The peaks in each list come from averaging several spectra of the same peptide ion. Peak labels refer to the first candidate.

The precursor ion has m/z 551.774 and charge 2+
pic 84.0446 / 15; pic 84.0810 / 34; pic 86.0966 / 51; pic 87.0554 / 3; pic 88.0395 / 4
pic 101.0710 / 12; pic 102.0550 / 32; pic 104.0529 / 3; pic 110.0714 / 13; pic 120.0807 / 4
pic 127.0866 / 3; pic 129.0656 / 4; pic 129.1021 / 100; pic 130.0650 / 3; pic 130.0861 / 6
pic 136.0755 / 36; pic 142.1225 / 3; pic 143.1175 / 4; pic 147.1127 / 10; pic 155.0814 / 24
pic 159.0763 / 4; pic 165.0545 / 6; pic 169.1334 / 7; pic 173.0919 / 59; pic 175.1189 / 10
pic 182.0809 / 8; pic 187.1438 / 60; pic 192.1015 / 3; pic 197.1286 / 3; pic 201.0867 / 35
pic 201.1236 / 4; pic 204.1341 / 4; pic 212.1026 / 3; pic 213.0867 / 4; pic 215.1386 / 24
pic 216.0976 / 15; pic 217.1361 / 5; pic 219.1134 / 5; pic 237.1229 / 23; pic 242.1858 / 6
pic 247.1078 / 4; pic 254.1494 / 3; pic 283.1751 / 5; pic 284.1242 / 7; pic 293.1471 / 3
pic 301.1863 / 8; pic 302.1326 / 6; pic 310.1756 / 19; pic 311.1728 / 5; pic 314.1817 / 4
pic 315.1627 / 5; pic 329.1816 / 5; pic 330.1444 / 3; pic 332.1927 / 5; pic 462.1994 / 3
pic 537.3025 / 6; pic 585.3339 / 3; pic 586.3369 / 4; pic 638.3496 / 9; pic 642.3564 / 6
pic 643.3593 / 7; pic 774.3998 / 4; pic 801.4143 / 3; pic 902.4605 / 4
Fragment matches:
ion	m/z
y1+ +Y	182.0809
y2+ +K	310.1756
y5+ +GGL	537.3025
y6+ +T	638.3496
y7+ +Y	801.4143
y8+ +T	902.4605
b2+ +AE	201.0867
b3+ +T	302.1326
y2-NH3+	293.1471
b3-H2O+	284.1242
a2+	173.0919
internal TGG	216.0976
internal TGGL	329.1816
imm(E-H2O)	84.0446
imm(K-NH3)	84.0810
imm(L/I)	86.0966
imm(E)	102.0550
imm(Y)	136.0755
Candidates, best first:
1) AETYTGGLKY, probability 0.99
Monoisotopic mass: 1101.5342 Da
Explained intensity: 44%
Protein: Outer membrane porin C (ompC, P06996)
Position in protein: 239-248
Order not shown by the fragments: A1-E2, G6-L8

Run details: The specimen is from Escherichia coli. Ions fragmented via HCD.